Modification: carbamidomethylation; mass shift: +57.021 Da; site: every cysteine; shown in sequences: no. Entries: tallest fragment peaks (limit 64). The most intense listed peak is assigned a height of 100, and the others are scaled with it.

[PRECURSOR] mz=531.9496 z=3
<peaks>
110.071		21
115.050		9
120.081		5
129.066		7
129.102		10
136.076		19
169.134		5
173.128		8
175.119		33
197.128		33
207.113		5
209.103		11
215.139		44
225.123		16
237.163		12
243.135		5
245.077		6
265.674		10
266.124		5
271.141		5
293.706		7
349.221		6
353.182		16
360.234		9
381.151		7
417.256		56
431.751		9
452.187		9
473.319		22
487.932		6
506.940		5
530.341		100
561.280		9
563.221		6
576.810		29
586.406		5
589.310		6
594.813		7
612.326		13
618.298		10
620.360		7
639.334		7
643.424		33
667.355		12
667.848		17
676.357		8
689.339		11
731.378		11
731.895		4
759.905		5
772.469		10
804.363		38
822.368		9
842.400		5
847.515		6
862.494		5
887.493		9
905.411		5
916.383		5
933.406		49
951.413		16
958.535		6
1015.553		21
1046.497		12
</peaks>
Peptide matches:
1. ELQAHGADELLK(+114.04)R	secure
Calculated mass: 1592.8271 Da; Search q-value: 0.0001; Organism: Mus musculus
Matched peaks: 110.071 -> imm. H, 129.066 -> int GA, 175.119 -> y1, 209.103 -> int AH, 215.139 -> a2, 225.123 -> b2-H2O, 243.135 -> b2, 245.077 -> int DE, 265.674 -> y3++, 266.124 -> int AHG, 353.182 -> b3-H2O, 381.151 -> int HGAD, 417.256 -> y2, 530.341 -> y3, 561.280 -> b5-H2O, 576.810 -> y9++, 612.326 -> y10++, 618.298 -> b6-H2O, 643.424 -> y4, 667.355 -> y11-H2O++, 667.848 -> y11-NH3++, 676.357 -> y11++, 689.339 -> b7-H2O, 772.469 -> y5, 804.363 -> b8-H2O, 822.368 -> b8, 887.493 -> y6, 933.406 -> b9-H2O, 951.413 -> b9, 958.535 -> y7, 1015.553 -> y8, 1046.497 -> b10-H2O

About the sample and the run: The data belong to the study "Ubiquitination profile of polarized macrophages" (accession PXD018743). The sample originates from Mus musculus. Sample details: material: macrophages; treatment: vehicle (PBS); extract: K-ε-GG ubiquitin remnant peptide enrichment. Protein cleavage by trypsin. The fragmentation method was HCD, and the measurements were made on Q Exactive.